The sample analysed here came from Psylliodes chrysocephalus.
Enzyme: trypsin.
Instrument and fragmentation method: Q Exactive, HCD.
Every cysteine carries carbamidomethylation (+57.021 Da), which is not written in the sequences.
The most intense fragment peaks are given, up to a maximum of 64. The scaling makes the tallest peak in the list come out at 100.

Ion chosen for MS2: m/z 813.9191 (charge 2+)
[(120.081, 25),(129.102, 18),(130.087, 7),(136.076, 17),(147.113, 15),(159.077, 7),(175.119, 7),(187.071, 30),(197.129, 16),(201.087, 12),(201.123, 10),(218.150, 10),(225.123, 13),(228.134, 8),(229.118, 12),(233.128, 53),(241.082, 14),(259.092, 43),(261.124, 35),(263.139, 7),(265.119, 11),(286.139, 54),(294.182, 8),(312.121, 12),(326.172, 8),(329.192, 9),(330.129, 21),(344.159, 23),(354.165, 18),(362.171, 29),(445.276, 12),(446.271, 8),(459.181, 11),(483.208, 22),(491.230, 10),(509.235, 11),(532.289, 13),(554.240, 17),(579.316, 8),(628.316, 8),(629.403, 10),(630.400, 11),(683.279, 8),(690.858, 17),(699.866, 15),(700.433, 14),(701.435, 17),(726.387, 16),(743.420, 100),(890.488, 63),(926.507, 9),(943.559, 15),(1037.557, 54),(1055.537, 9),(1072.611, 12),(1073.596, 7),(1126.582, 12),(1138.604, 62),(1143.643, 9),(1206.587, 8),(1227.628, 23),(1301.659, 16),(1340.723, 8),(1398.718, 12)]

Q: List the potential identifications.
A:
- IDPYTFFPFGLGPR - 0.99

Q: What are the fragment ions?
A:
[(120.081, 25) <Imm-F>,(129.102, 18) <?>,(130.087, 7) <?>,(136.076, 17) <Imm-Y>,(147.113, 15) <?>,(159.077, 7) <?>,(175.119, 7) <y1>,(187.071, 30) <?>,(197.129, 16) <?>,(201.087, 12) <?>,(201.123, 10) <a2>,(218.150, 10) <?>,(225.123, 13) <?>,(228.134, 8) <int GLG>,(229.118, 12) <b2>,(233.128, 53) <?>,(241.082, 14) <?>,(259.092, 43) <?>,(261.124, 35) <?>,(263.139, 7) <?>,(265.119, 11) <?>,(286.139, 54) <?>,(294.182, 8) <?>,(312.121, 12) <?>,(326.172, 8) <b3>,(329.192, 9) <y3>,(330.129, 21) <?>,(344.159, 23) <int PYT-18>,(354.165, 18) <?>,(362.171, 29) <int PYT>,(445.276, 12) <?>,(446.271, 8) <?>,(459.181, 11) <?>,(483.208, 22) <?>,(491.230, 10) <?>,(509.235, 11) <?>,(532.289, 13) <?>,(554.240, 17) <?>,(579.316, 8) <?>,(628.316, 8) <?>,(629.403, 10) <?>,(630.400, 11) <?>,(683.279, 8) <?>,(690.858, 17) <y12-18(2+)>,(699.866, 15) <y12(2+)>,(700.433, 14) <?>,(701.435, 17) <?>,(726.387, 16) <y7-17>,(743.420, 100) <y7>,(890.488, 63) <y8>,(926.507, 9) <?>,(943.559, 15) <?>,(1037.557, 54) <y9>,(1055.537, 9) <?>,(1072.611, 12) <?>,(1073.596, 7) <?>,(1126.582, 12) <?>,(1138.604, 62) <y10>,(1143.643, 9) <?>,(1206.587, 8) <?>,(1227.628, 23) <?>,(1301.659, 16) <y11>,(1340.723, 8) <?>,(1398.718, 12) <y12>]

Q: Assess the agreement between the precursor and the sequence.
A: Computed m/z 813.9194, giving -0.3 ppm error.

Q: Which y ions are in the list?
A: y1, y3, y7, y8, y9, y10, y11 and y12.

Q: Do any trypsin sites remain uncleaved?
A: No.

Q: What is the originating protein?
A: Cytochrome P450 (PSYICH_LOCUS13321, A0A9P0DC31), residues 434 to 447.